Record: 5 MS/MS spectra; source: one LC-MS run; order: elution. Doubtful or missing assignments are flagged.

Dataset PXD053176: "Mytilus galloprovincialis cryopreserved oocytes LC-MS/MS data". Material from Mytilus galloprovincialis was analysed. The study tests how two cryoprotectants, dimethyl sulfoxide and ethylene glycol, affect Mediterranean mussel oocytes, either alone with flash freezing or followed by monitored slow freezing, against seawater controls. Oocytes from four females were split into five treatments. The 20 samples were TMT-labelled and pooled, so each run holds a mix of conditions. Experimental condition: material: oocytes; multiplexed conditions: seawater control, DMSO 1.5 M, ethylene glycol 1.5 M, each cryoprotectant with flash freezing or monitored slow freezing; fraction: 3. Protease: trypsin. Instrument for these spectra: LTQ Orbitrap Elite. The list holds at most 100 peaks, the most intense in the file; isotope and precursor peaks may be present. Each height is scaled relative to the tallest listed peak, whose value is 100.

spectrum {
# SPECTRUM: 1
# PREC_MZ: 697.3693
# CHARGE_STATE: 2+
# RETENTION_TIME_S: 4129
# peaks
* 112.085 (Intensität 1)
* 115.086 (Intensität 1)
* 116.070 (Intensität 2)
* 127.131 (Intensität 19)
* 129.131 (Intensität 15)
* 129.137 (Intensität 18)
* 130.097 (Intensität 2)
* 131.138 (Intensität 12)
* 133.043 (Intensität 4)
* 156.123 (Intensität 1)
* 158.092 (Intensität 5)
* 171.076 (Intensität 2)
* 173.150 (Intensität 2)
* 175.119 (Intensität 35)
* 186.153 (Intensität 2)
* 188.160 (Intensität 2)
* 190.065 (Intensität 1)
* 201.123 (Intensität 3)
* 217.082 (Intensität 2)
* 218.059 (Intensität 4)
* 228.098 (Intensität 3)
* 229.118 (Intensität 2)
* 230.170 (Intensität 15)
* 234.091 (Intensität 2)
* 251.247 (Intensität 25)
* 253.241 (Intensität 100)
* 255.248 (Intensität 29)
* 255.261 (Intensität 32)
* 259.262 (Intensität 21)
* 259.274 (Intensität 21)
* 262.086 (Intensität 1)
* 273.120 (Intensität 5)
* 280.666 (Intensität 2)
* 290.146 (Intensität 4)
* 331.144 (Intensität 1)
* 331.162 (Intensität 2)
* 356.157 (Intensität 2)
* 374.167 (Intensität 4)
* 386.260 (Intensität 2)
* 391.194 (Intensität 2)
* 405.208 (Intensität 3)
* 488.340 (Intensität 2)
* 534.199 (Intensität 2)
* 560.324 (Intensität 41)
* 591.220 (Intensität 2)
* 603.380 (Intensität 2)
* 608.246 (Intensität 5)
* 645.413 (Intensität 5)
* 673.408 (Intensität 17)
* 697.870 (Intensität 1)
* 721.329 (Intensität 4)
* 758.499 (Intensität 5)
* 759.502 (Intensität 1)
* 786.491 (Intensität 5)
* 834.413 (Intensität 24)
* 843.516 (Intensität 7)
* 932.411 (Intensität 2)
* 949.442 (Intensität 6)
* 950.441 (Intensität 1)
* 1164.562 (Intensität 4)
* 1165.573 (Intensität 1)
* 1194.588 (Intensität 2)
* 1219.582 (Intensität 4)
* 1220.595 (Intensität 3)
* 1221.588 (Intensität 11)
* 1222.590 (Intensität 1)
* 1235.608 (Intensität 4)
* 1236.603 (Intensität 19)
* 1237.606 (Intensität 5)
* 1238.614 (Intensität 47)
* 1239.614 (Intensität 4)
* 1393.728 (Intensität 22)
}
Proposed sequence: SK[+229.1629]DLLGC[+57.0215]TDR
P(correct): 99%
Precursor error: +0.5 ppm; Precursor neutral mass: 1392.724 Da
Assigned peaks: 127.13 = reporter ion, 129.13 = reporter ion, 129.14 = reporter ion, 131.14 = reporter ion, 133.04 = imm C(cam), 158.09 = y1-NH3, 175.12 = y1, 230.17 = whole tag, 273.12 = y2-NH3, 290.15 = y2, 331.14 = internal LGC[+57.0215], 374.17 = y3-NH3, 391.19 = y3, 534.20 = y4-NH3, 560.32 = b3, 591.22 = y5-NH3, 608.25 = y5, 645.41 = a4, 673.41 = b4, 721.33 = y6, 758.50 = a5, 759.50 = a5 13C, 786.49 = b5, 834.41 = y7, 843.52 = b6, 932.41 = y8-NH3, 949.44 = y8, 950.44 = y8 13C, 1393.73 = parent

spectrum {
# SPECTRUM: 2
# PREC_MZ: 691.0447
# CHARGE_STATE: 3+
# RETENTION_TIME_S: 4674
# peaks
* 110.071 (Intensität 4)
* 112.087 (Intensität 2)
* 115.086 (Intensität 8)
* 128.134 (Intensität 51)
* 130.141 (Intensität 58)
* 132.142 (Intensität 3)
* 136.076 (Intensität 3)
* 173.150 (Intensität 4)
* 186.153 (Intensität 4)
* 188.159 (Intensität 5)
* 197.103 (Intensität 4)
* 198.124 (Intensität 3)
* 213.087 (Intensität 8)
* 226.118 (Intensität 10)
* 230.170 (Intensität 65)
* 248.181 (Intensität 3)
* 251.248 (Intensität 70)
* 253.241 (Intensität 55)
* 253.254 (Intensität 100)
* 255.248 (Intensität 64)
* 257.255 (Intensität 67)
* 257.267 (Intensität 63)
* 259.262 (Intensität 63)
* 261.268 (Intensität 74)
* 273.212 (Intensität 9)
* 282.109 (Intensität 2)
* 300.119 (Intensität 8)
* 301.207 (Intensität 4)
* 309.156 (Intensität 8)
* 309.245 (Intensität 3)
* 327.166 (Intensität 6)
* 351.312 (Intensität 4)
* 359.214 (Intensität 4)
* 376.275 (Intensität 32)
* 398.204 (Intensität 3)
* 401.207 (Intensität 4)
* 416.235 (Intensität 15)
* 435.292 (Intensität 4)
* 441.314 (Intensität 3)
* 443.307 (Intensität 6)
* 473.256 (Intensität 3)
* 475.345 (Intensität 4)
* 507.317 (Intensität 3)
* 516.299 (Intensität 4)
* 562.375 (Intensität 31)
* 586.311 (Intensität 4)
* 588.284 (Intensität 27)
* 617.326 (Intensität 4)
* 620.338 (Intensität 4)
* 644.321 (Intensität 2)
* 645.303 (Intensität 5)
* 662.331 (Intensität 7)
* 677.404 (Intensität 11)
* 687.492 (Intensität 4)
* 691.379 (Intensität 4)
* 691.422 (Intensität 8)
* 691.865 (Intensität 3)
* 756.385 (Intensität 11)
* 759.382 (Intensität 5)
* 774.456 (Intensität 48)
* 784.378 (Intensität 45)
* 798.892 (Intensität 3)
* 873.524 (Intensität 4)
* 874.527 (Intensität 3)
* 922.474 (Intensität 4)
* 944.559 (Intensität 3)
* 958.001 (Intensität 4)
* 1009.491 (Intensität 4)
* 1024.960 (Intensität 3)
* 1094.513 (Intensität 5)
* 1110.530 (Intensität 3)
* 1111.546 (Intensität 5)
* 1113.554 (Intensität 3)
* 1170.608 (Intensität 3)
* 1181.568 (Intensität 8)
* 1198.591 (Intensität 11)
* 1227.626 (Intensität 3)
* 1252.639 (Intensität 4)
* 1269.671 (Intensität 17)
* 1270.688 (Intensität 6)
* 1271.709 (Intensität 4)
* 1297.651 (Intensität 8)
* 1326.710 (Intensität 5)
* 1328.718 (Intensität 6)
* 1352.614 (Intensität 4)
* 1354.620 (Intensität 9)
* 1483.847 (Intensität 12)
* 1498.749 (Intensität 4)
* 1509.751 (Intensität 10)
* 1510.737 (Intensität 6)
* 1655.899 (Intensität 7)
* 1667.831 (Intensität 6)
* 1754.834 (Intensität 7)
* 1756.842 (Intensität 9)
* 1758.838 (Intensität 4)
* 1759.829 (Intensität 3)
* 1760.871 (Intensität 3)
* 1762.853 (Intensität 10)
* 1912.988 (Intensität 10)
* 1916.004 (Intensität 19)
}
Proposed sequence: [+229.1629]-ADGN[+0.9840]GRPQTAVPDSVK[+229.1629]
P(correct): 99%
Precursor error: +0.6 ppm; Precursor neutral mass: 2070.112 Da
Assigned peaks: 112.09 = imm R-NH3, 128.13 = reporter ion, 130.14 = reporter ion, 230.17 = whole tag, 273.21 = a1, 282.11 = internal PDS-H2O, 300.12 = internal PDS, 301.21 = b1, 309.16 = internal PQT-H2O, 327.17 = internal PQT, 376.28 = y1, 398.20 = internal PQTA, 401.21 = b6²⁺, 416.24 = b2, 473.26 = b3, 475.35 = y2, 562.38 = y3, 588.28 = b4, 645.30 = b5, 677.40 = y4, 774.46 = y5, 784.38 = b6-NH3, 798.89 = b14²⁺, 873.52 = y6, 874.53 = y6 13C, 944.56 = y7, 1009.49 = b8-NH3, 1110.53 = b9-NH3, 1170.61 = a10, 1181.57 = b10-NH3, 1198.59 = b10, 1483.85 = y12, 1509.75 = b13, 1655.90 = y14

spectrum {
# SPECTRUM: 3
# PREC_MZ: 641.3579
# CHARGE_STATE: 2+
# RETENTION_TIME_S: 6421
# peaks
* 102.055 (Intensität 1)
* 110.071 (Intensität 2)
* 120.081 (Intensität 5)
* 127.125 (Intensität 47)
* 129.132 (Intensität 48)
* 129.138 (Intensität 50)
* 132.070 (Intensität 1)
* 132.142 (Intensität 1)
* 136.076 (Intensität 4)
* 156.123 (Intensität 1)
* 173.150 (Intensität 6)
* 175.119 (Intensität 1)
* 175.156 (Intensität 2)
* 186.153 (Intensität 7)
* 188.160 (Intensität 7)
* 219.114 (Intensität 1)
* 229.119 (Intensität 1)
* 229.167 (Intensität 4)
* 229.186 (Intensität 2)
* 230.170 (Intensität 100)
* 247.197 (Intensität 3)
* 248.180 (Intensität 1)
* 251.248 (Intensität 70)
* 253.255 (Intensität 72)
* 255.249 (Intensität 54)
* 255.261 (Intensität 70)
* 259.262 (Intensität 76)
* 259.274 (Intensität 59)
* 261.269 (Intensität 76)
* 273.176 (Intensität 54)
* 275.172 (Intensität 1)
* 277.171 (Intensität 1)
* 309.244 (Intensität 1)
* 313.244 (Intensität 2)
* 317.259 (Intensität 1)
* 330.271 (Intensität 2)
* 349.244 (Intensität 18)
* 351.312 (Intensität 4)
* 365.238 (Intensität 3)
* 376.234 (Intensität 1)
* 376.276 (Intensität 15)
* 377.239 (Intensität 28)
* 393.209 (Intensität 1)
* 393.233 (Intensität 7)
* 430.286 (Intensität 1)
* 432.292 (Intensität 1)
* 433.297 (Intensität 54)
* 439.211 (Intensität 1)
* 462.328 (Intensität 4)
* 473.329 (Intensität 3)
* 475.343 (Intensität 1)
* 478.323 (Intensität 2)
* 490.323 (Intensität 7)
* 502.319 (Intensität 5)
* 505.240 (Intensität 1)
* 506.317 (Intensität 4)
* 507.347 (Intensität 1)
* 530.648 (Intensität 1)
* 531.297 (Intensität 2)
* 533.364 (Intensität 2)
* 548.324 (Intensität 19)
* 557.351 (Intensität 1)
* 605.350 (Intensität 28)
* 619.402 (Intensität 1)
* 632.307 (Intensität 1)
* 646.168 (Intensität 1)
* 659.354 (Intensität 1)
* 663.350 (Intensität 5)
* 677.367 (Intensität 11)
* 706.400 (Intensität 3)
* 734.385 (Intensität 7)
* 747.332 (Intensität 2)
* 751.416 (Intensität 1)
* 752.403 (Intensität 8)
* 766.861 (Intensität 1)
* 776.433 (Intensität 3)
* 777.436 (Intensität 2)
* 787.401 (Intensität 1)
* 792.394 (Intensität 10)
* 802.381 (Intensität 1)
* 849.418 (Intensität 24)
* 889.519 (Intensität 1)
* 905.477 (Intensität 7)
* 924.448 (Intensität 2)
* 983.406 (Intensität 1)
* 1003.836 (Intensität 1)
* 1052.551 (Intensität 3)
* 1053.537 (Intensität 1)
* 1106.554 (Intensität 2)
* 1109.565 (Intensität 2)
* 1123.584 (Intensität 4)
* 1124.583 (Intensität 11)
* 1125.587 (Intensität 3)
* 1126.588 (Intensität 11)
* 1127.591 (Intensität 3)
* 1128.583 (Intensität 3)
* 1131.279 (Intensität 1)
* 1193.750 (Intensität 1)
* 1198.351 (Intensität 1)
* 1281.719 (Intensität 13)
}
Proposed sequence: [+229.1629]-FLDEN[+0.9840]GK[+229.1629]
P(correct): 50%
Alternatives: [+229.1629]-FIDEN[+0.9840]GK[+229.1629] (50%)
The I/L forms fit the peaks equally well.
Precursor neutral mass: 1280.701 Da
Assigned peaks (top candidate): 102.06 = imm E, 120.08 = imm F, 127.13 = reporter ion, 129.13 = reporter ion, 129.14 = reporter ion, 230.17 = whole tag, 349.24 = a1, 376.28 = y1, 377.24 = b1, 433.30 = y2, 462.33 = a2, 490.32 = b2, 531.30 = y3-NH3, 548.32 = y3, 605.35 = b3, 659.35 = y4-H2O, 677.37 = y4, 792.39 = y5, 849.42 = b5, 905.48 = y6

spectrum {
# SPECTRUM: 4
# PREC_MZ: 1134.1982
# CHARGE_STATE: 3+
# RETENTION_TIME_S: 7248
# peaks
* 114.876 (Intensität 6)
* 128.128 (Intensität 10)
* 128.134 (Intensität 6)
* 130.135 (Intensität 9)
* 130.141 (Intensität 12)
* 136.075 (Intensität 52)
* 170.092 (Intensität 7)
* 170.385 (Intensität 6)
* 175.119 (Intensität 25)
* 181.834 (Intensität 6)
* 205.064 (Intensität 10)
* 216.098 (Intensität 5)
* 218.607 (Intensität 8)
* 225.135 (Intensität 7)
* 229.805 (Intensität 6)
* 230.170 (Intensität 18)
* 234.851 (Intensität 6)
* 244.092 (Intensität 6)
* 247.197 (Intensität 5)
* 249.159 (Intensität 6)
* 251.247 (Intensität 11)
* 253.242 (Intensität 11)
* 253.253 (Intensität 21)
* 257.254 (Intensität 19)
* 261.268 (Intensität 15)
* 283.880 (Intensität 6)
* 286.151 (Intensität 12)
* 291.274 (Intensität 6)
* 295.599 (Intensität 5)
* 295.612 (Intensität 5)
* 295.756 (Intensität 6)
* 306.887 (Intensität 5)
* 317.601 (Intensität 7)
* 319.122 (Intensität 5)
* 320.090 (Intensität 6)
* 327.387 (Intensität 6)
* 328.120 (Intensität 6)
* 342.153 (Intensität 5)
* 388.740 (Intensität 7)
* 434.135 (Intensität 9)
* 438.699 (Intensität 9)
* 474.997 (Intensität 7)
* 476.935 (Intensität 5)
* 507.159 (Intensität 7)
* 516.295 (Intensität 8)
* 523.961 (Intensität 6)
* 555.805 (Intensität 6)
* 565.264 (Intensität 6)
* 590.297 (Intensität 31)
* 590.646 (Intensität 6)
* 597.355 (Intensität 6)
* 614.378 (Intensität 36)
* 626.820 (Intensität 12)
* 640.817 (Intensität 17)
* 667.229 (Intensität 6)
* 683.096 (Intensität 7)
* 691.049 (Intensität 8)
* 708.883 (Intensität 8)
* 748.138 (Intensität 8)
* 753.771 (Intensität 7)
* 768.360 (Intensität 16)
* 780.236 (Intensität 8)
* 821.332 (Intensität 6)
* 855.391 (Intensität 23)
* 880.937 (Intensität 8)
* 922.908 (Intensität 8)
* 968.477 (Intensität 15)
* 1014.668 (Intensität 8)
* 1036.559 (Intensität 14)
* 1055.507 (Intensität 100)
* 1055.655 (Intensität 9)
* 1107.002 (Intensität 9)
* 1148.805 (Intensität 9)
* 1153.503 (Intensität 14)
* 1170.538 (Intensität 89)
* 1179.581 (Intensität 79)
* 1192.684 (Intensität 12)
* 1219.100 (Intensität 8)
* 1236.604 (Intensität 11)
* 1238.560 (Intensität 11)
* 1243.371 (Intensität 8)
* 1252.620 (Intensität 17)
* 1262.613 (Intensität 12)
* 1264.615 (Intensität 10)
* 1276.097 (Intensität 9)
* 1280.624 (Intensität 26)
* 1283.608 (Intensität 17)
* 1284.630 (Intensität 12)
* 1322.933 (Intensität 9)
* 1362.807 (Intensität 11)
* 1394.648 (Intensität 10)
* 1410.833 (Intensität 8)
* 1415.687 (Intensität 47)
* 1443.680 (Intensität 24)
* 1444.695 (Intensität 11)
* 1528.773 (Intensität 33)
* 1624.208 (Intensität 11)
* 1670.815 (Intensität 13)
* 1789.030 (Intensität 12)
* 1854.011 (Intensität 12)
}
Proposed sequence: [+229.1629]-RLDAYSEDTYINM[+15.9949]GDQLN[+0.9840]SISTNSYQR
P(correct): 99%
Precursor error: -0.0 ppm; Precursor neutral mass: 3399.573 Da
Assigned peaks: 128.13 = reporter ion, 128.13 = reporter ion, 130.14 = reporter ion, 130.14 = reporter ion, 136.08 = imm Y, 175.12 = y1, 205.06 = internal M[+15.9949]G, 216.10 = internal TN, 230.17 = whole tag, 244.09 = internal DQ, 286.15 = y2-NH3, 320.09 = internal M[+15.9949]GD, 434.14 = internal NM[+15.9949]GD, 590.30 = b8²⁺, 597.36 = b3-NH3, 614.38 = b3, 640.82 = b9²⁺, 768.36 = y6, 855.39 = y7, 922.91 = y16²⁺, 968.48 = y8, 1055.51 = y9, 1153.50 = y10-NH3, 1170.54 = y10, 1179.58 = b8, 1262.61 = b9-H2O, 1280.62 = b9, 1283.61 = y11, 1394.65 = y12-NH3, 1415.69 = a10, 1443.68 = b10, 1444.70 = b10 13C, 1670.82 = b12

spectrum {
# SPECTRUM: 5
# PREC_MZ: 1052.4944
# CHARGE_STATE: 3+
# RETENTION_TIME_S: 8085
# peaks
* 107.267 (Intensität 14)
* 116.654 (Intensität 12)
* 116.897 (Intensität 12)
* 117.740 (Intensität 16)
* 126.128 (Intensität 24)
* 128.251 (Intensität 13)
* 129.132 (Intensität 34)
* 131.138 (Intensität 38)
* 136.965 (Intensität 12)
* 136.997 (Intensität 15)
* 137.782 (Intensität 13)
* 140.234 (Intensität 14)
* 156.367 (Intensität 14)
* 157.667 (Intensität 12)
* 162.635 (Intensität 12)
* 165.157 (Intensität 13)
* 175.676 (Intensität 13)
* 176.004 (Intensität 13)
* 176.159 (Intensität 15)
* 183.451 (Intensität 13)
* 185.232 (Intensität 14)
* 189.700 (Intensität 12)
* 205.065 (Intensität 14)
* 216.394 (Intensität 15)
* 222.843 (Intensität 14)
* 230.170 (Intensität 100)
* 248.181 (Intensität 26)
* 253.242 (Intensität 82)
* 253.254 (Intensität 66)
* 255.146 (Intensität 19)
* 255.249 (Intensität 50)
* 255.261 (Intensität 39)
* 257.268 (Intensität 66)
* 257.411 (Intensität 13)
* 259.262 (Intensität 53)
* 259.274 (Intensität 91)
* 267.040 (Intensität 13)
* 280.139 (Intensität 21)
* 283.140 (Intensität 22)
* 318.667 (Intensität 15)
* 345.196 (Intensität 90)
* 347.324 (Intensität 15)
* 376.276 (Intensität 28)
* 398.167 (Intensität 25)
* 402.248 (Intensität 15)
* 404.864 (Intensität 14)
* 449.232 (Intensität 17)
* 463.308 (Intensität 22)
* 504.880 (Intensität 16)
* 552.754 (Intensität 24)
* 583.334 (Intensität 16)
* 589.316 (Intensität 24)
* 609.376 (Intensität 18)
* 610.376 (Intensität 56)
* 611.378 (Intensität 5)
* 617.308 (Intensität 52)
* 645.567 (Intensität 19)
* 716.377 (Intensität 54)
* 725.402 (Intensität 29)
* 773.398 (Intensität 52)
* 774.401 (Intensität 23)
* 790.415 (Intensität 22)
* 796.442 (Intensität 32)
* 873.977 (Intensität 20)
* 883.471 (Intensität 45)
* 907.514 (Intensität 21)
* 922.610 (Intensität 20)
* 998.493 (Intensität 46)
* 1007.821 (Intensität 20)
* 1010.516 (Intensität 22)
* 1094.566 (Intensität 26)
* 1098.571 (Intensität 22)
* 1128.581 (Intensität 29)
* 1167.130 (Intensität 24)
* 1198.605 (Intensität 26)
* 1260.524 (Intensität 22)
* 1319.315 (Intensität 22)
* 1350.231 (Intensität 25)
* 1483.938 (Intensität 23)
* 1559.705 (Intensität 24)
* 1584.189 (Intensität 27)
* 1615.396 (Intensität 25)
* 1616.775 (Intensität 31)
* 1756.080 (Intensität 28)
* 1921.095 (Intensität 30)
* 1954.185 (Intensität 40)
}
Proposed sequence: [+229.1629]-N[+0.9840]GSGAVGQGPAPGGADC[+57.0215]EMTLDSADFSK[+229.1629]
P(correct): 90%
Precursor error: +0.8 ppm; Precursor neutral mass: 3154.461 Da
Assigned peaks: 126.13 = reporter ion, 129.13 = reporter ion, 131.14 = reporter ion, 230.17 = whole tag, 283.14 = internal QGP, 345.20 = b1, 376.28 = y1, 398.17 = internal PGGAD, 463.31 = y2, 589.32 = a5, 610.38 = y3, 611.38 = y3 13C, 617.31 = b5, 716.38 = b6, 725.40 = y4, 773.40 = b7, 774.40 = b7 13C, 796.44 = y5, 883.47 = y6, 998.49 = y7, 1094.57 = y8-NH3